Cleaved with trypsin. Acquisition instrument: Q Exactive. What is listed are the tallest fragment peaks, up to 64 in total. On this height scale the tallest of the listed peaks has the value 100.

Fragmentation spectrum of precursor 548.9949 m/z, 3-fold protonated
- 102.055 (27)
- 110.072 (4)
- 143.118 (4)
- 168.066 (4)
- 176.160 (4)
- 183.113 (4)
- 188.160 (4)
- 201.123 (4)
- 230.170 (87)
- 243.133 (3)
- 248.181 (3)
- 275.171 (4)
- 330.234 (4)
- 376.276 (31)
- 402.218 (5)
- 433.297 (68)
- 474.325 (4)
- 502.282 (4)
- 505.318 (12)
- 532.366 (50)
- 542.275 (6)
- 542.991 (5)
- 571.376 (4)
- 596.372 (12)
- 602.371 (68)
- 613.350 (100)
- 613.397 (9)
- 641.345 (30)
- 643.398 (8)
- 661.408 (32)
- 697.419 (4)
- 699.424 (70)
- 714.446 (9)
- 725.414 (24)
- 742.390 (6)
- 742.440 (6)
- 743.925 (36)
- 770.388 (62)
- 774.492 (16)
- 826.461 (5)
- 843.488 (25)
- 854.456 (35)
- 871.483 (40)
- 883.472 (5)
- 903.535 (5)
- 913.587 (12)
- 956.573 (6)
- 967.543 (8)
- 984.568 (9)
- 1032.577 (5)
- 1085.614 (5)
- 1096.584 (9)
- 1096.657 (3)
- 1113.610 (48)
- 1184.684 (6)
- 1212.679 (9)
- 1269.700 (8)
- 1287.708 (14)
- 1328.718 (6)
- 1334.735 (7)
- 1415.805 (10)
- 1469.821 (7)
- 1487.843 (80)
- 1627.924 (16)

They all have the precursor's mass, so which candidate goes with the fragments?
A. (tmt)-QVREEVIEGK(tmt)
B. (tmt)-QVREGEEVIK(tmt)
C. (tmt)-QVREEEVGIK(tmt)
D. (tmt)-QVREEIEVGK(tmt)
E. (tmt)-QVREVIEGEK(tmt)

D, which is (tmt)-QVREEIEVGK(tmt). Looking at matched b and y ions, we get 10 for A, 6 for B, 8 for C, 14 for D and 7 for E.

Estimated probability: 0.99
Explained peaks:
mz,ion
102.06,imm E
230.17,intact tag
330.23,a1
376.28,y1
433.30,y2
532.37,y3
542.99,p-H2O^3
596.37,b3-NH3
613.40,b3
643.40,y4-H2O
661.41,y4
714.45,a4
725.41,b4-NH3
742.44,b4
774.49,y5
843.49,a5
854.46,b5-NH3
871.48,b5
903.54,y6
956.57,a6
967.54,b6-NH3
984.57,b6
1032.58,y7
1085.61,a7
1096.58,b7-NH3
1113.61,b7
1184.68,a8
1212.68,b8
1269.70,b9